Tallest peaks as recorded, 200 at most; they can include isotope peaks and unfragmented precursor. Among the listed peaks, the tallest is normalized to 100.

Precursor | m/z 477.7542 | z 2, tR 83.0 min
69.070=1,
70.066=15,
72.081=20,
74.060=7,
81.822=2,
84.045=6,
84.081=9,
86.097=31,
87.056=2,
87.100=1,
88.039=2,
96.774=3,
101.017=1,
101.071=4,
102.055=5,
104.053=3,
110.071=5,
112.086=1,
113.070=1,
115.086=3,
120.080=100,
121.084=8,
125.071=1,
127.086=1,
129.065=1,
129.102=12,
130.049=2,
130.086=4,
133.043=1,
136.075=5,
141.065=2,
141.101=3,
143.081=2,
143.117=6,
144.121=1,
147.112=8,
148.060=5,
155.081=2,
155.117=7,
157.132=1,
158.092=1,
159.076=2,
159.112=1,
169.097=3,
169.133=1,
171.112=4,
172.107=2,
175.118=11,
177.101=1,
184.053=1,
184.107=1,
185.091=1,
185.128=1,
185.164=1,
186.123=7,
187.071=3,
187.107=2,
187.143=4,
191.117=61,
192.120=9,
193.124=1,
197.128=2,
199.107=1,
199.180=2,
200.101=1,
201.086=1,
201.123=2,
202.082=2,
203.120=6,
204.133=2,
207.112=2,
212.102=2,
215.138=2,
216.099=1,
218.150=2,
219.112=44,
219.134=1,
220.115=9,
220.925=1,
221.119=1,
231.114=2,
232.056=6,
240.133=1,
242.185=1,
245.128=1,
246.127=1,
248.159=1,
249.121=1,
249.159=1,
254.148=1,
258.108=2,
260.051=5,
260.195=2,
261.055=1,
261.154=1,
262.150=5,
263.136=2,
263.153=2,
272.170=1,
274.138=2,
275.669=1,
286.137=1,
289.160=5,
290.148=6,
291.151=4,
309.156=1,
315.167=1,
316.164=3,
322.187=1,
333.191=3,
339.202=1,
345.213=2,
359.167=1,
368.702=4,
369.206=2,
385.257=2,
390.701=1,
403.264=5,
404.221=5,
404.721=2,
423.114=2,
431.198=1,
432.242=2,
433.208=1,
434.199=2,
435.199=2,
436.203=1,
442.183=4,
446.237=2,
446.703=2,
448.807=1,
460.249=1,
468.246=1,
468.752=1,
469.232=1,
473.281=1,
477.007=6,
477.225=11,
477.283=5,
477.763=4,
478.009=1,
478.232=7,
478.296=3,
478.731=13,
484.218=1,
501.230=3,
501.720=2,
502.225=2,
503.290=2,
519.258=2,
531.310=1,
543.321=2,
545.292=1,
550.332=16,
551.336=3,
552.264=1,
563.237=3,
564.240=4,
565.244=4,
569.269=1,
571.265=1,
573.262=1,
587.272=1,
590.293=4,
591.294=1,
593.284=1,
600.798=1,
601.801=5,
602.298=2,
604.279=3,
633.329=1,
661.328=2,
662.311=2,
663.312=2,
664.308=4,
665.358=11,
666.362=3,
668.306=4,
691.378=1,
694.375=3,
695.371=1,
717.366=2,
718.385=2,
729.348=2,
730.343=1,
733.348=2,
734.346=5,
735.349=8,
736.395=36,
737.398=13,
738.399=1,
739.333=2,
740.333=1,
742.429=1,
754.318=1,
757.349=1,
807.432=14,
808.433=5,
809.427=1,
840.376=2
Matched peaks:
- 147.112: y1 +K
- 218.150: y2 +A
- 403.264: y3 +K(cam)
- 550.332: y4 +F
- 275.669: y4^2+
- 665.358: y5 +D
- 736.395: y6 +A
- 368.702: y6^2+
- 807.432: y7 +A
- 404.221: y7^2+
- 219.112: b2 +FA
- 290.148: b3 +A
- 129.102: y1-H2O
- 130.086: y1-NH3
- 201.123: y2-NH3
- 385.257: y3-H2O
- 718.385: y6-H2O
- 191.117: a2
- 468.752: precursor-H2O^2+
- 115.086: AA-CO internal
- 143.081: AA internal
- 159.076: AD-CO internal
- 187.071: AD internal
- 258.108: AAD internal
- 333.191: FK(cam) internal
- 84.081: Imm-K-NH3
- 88.039: Imm-D
- 120.080: Imm-F
- 121.084: Imm-F 13C
- 192.120: a2 13C
- 193.124: a2 13C2
- 220.115: b2 13C
- 221.119: b2 13C2
- 369.206: y6^2+ 13C
- 404.721: y7^2+ 13C
- 551.336: y4 13C
- 666.362: y5 13C
- 737.398: y6 13C
- 738.399: y6 13C2
- 808.433: y7 13C
Hits: {"FAADFK(cam)AK": 0.90}
PTMs: carbamidomethylation on K6 | Elemental formula: C45H67N11O12 | Theoretical neutral mass: 953.4971 Da | Precursor error: -3.4 ppm | Matched intensity: 49% | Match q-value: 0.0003

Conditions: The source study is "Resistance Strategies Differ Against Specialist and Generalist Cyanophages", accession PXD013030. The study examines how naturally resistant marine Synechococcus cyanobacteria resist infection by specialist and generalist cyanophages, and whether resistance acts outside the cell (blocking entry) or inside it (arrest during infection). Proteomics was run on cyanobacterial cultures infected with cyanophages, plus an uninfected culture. The sample: organism: Synechococcus; treatment: cyanophage infection. Digestion: trypsin. Peptides were fragmented with HCD and the spectra were recorded on Q Exactive.